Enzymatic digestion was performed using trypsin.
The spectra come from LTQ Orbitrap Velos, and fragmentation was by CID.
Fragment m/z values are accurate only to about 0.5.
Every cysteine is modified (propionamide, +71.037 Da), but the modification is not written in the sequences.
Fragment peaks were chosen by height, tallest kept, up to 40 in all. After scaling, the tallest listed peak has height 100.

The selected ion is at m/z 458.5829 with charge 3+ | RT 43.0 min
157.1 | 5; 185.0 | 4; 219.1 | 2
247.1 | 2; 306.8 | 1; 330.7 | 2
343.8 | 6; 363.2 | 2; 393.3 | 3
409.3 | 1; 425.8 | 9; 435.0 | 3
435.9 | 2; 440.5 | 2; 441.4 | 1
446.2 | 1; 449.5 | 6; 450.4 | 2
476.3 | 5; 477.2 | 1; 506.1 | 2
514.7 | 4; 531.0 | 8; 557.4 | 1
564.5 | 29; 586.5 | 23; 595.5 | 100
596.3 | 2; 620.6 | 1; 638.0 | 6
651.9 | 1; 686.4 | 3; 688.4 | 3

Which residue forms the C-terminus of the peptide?
The residue is lysine (K).

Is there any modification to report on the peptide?
No reportable modification.

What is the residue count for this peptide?
Peptide length = 12 residues.

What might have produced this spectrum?
#1 AIEDKMPLLSEK (high)

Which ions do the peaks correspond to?
- 157.1: a2+
- 185.0: b2+
- 343.8: y6++
- 393.3: b7++
- 476.3: y4+
- 477.2: y4+ iso1
- 531.0: y9++
- 586.5: y10-H2O++
- 595.5: y10++
- 686.4: y6+
- 688.4: b6+

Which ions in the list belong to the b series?
b2, b6 and b7.

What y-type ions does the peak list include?
y4, y6, y9 and y10.

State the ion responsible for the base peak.
The peak at m/z 595.5 is y10++: the last 10 residues (EDKMPLLSEK), charge 2+.

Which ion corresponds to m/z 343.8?
Peak at m/z 343.8, assigned y6++: the last 6 residues (PLLSEK), charge 2+.